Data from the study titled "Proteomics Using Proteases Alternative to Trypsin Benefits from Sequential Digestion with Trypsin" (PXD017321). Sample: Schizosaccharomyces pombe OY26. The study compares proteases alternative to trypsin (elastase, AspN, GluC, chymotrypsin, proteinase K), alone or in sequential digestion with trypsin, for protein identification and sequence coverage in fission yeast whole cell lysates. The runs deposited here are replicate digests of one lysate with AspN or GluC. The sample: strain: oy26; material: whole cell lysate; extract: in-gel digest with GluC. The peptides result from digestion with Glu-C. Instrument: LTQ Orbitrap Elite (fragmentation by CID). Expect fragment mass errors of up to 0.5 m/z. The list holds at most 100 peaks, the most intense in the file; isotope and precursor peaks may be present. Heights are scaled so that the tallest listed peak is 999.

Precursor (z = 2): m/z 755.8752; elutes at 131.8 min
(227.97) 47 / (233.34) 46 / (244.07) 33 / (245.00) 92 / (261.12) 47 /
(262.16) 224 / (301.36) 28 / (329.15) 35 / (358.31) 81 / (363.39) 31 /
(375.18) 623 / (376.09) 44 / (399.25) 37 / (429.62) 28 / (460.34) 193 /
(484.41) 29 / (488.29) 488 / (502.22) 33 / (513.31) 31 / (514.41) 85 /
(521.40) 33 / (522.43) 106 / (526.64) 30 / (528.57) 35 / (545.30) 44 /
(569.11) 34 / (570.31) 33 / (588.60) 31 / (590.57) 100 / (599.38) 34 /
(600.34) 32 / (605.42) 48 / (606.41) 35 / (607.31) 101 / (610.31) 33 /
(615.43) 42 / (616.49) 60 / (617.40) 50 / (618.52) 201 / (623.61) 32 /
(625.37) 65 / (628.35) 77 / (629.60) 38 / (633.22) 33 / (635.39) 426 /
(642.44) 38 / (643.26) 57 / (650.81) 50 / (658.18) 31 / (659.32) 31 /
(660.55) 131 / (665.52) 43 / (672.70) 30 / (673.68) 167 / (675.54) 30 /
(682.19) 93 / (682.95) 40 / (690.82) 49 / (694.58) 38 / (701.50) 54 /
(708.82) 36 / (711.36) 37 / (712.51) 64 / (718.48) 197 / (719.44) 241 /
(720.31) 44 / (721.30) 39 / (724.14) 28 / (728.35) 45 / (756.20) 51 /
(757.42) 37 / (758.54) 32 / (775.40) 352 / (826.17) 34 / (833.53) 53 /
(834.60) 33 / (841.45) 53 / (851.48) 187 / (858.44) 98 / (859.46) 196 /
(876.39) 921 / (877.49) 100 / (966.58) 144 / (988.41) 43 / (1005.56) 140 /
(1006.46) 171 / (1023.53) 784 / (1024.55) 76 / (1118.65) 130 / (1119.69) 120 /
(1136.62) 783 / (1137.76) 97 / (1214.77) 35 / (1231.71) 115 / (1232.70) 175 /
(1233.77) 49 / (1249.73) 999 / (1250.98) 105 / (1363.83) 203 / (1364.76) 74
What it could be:
1. FINIFTDDGLLNE, probability 99%
Modifications: none
Formula: C69H103N15O23
Precursor mass error: +0.5 ppm
Cleavages seen: 8 of 12
Protein's organism: Schizosaccharomyces pombe
Precursor neutral mass: 1509.736 Da
Fragment ions:
ion	m/z
b2	261.12
y2	262.16
b3-NH3 or y3-NH3	358.31
y3 or b3	375.18
a4	460.34
y4 or b4	488.29
y5	545.30
a5	607.31
b5-NH3	618.52
b5	635.39
y6-H2O	642.44
y6	660.55
b6-H2O	718.48
b6-NH3	719.44
b6-NH3 13C	720.31
y7	775.40
b7-H2O	833.53
b7	851.48
y8-H2O	858.44
y8-NH3	859.46
y8	876.39
y8 13C	877.49
b8	966.58
b9-H2O	1005.56
b9-NH3 or y9-NH3	1006.46
y9	1023.53
y9 13C	1024.55
b10-H2O	1118.65
y10	1136.62
y10 13C	1137.76
b11-H2O	1231.71
b11-NH3	1232.70
b11-NH3 13C	1233.77
b11	1249.73
y12 or b12	1363.83